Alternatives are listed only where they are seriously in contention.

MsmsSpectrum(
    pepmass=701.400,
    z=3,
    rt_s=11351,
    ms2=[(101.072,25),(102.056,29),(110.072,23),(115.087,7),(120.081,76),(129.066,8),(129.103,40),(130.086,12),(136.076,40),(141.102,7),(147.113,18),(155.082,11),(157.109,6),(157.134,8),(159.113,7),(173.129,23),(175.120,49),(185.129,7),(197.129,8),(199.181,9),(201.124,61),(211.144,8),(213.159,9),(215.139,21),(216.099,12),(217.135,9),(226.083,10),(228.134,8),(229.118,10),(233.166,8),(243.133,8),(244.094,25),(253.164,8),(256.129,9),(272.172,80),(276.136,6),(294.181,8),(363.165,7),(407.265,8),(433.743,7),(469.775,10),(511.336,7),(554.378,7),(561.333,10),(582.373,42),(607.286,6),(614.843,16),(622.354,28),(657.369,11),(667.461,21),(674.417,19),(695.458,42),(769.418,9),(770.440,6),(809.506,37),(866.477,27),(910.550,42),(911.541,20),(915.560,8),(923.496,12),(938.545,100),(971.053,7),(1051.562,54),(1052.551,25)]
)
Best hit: IRIQAINEIGAGPFSQFIK
Est. probability: 0.99
Elemental formula: C97H156N26O26 | Explained intensity: 52% | Backbone bonds with an ion: 12 of 18 | Protein match: Fibronectin type III domain-containing protein 3B (FNDC3B, Q53EP0) | Position in protein: 933-951 | Neutral mass: 2101.178 Da | Stretches of unproven order: I1-Q4, G10-A11, S15-Q16, F17-I18
What each peak is:
m/z 938.545: b8
m/z 120.081: imm F
m/z 1051.562: y10
m/z 582.373: b5
m/z 695.458: b6
m/z 910.550: a8
m/z 129.103: y1-H2O
m/z 809.506: b7
m/z 102.056: imm E
m/z 622.354: y5
m/z 866.477: y7
m/z 101.072: imm Q
m/z 667.461: a6
m/z 147.113: y1
m/z 130.086: y1-NH3
m/z 923.496: y8
m/z 469.775: b8²⁺
m/z 769.418: y6
m/z 407.265: y3
m/z 253.164: b2-NH3
m/z 554.378: a5
m/z 433.743: y7²⁺
m/z 511.336: b4
m/z 363.165: int. FSQ
m/z 607.286: int. PFSQF

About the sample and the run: Organism of origin: Homo sapiens. The protease used was trypsin. Fragmentation technique: HCD.